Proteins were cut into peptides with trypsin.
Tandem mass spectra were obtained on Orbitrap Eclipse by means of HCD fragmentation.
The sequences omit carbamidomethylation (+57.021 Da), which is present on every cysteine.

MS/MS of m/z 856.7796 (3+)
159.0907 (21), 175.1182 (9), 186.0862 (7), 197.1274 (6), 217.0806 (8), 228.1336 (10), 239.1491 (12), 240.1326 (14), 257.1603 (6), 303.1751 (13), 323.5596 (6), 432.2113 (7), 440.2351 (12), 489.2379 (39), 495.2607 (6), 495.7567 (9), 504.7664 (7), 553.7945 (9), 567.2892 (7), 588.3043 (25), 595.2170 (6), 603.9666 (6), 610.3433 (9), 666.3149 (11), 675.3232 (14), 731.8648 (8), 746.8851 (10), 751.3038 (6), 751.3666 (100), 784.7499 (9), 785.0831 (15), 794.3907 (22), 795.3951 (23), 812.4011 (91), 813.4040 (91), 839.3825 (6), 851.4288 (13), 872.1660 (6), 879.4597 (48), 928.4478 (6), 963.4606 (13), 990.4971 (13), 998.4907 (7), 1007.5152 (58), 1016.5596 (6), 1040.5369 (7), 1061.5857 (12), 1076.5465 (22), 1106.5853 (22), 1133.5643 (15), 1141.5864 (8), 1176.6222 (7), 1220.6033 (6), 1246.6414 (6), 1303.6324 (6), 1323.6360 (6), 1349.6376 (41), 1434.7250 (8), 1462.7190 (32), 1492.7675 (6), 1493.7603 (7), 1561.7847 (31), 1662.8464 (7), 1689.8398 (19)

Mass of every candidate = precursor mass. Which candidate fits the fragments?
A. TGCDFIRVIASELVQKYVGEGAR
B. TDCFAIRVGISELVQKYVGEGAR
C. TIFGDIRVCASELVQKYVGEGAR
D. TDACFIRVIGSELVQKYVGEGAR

D

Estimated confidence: 99%
Fragment assignments:
m/z 175.1182: y1+
m/z 303.1751: y3+
m/z 432.2113: y4+
m/z 489.2379: y5+
m/z 588.3043: y6+
m/z 751.3666: y7+
m/z 879.4597: y8+
m/z 440.2351: y8++
m/z 1007.5152: y9+
m/z 1106.5853: y10+
m/z 553.7945: y10++
m/z 610.3433: y11++
m/z 1492.7675: y14+
m/z 746.8851: y14++
m/z 1176.6222: y21++
m/z 784.7499: y21+++
m/z 217.0806: b2+
m/z 595.2170: b5+
m/z 963.4606: b8+
m/z 1076.5465: b9+
m/z 1133.5643: b10+
m/z 567.2892: b10++
m/z 1220.6033: b11+
m/z 1349.6376: b12+
m/z 675.3232: b12++
m/z 1462.7190: b13+
m/z 731.8648: b13++
m/z 1561.7847: b14+
m/z 1689.8398: b15+
m/z 1040.5369: b18++
m/z 990.4971: y9-NH3+
m/z 495.2607: y9-H2O++
m/z 495.7567: y9-NH3++
m/z 666.3149: b12-H2O++
m/z 1434.7250: a13+
m/z 228.1336: int(VQ)
m/z 257.1603: int(QK)
m/z 785.0831: y21+++ iso1
m/z 1493.7603: y14+ iso1